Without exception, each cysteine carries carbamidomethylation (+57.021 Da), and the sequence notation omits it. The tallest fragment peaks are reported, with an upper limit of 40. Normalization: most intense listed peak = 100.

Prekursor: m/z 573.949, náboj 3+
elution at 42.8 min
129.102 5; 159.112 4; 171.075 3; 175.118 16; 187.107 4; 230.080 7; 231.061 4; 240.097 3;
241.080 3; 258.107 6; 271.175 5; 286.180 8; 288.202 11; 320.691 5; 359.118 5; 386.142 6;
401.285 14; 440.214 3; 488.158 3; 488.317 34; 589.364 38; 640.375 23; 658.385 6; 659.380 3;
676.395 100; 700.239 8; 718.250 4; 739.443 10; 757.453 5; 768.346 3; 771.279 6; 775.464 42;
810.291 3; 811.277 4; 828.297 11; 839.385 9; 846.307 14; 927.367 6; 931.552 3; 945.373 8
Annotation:
y1 175.118
y2 288.202
y3 401.285
y4 488.317
y5 589.364
y6 676.395
y7 775.464
y9 931.552
b2 231.061
b3 359.118
b4 488.158
b6 718.250
b8 846.307
b9 945.373
y2-NH3 271.175
y5-H2O^2 286.180
y6-H2O 658.385
y7-H2O 757.453
b6-H2O 700.239
b7-H2O 771.279
b8-H2O 828.297
b9-H2O 927.367
int. VS-CO 159.112
int. VS 187.107
int. QE-H2O 240.097
int. QE 258.107
Top candidate: N[+0.9840]DQEETAGVVSTSLIR 98%
Mods: deamidation on N1; Calculated mass: 1718.8323 Da; Intensity explained: 81%; Cleavages seen: 13 of 15; Protein: HLA class II histocompatibility antigen, DQ beta 2 chain (HLA-DQB2, P05538); Species: Homo sapiens; Measured neutral mass: 1718.825 Da; Stretches of unproven order: N1-D2, E5-T6

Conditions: The sample was obtained from Homo sapiens. enzyme=trypsin. Fragmentation = HCD.